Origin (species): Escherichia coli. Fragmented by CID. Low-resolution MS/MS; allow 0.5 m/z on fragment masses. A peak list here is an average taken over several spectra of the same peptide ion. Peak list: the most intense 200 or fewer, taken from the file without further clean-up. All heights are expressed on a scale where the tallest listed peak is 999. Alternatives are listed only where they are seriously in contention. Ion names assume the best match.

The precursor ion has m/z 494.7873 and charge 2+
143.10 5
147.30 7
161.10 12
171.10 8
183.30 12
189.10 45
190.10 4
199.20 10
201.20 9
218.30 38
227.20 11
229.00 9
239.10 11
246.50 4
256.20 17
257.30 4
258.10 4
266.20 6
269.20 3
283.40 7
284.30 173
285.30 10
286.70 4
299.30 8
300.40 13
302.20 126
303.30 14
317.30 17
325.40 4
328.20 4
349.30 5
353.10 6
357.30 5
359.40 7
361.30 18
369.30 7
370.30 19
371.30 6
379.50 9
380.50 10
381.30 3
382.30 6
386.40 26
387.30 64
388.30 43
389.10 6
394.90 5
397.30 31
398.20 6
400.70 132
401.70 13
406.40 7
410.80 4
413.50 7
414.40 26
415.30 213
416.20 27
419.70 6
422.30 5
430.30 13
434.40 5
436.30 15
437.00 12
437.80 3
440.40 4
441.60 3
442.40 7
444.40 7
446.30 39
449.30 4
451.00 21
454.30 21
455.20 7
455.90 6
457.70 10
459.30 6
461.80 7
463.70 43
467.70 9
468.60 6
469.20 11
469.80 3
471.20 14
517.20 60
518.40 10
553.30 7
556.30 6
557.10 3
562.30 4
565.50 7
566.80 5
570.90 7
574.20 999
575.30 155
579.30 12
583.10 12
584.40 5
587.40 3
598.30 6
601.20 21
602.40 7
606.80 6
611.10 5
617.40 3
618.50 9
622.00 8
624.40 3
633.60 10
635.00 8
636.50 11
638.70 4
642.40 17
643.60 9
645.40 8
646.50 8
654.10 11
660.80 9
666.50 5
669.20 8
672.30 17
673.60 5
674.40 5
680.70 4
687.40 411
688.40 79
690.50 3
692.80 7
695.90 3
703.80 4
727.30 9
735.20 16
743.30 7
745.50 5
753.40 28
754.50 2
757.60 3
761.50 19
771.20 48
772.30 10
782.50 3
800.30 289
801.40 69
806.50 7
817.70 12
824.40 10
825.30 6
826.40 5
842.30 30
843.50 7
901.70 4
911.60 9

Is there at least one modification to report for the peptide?
No.

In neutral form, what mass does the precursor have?
From (m/z − 1.00728) × 2 we get 987.560 Da.

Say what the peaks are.
218.30  y2
517.20  y5
574.20  y6
687.40  y7
800.30  y8
400.70  y8²⁺
189.10  b2
302.20  b3
415.30  b4
601.20  b6
842.30  b9
284.30  b3-H2O
397.30  b4-H2O
454.30  b5-H2O
753.40  b8-H2O
387.30  a4
398.20  b4-H2O iso1
416.20  b4 iso1
455.20  b5-H2O iso1
575.30  y6 iso1
688.40  y7 iso1
754.50  b8-H2O iso1
801.40  y8 iso1

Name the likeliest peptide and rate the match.
STLLGEAVAK
Estimated confidence: 99%

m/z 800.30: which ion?
m/z: 800.30 | Ion: y8 | Description: the last 8 residues (LLGEAVAK), charge 1+

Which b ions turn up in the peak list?
b2, b3, b4, b6 and b9.

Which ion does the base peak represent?
Peak at m/z 574.20, assigned y6: the last 6 residues (GEAVAK), charge 1+.

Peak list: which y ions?
y2, y5, y6, y7 and y8.